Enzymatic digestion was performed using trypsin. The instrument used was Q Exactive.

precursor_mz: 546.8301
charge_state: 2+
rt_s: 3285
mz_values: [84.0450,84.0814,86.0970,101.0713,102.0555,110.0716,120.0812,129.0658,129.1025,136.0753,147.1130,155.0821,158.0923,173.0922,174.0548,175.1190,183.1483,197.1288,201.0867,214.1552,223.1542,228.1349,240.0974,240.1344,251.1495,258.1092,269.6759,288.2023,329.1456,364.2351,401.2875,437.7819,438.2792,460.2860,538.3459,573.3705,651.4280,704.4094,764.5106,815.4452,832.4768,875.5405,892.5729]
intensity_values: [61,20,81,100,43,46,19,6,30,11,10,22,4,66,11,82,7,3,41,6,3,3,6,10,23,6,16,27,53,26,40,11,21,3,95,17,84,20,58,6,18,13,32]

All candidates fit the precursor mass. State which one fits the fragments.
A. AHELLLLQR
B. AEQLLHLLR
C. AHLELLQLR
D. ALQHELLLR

B, which is AEQLLHLLR. b and y ions that find a matching peak: 1 for A, 10 for B, 2 for C and 3 for D.

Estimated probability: 0.99
Peak annotations: immonium E-H2O (84.0450), immonium L/I (86.0970), immonium Q (101.0713), immonium E (102.0555), immonium H (110.0716), y1-NH3 (158.0923), a2 (173.0922), y1 (175.1190), b2 (201.0867), internal LH-CO (223.1542), internal EQ-H2O (240.0974), internal LH (251.1495), internal EQ (258.1092), y4++ (269.6759), y2 (288.2023), b3 (329.1456), internal LLH (364.2351), y3 (401.2875), y7-NH3++ (438.2792), y4 (538.3459), y5 (651.4280), y6 (764.5106), y7-NH3 (875.5405), y7 (892.5729)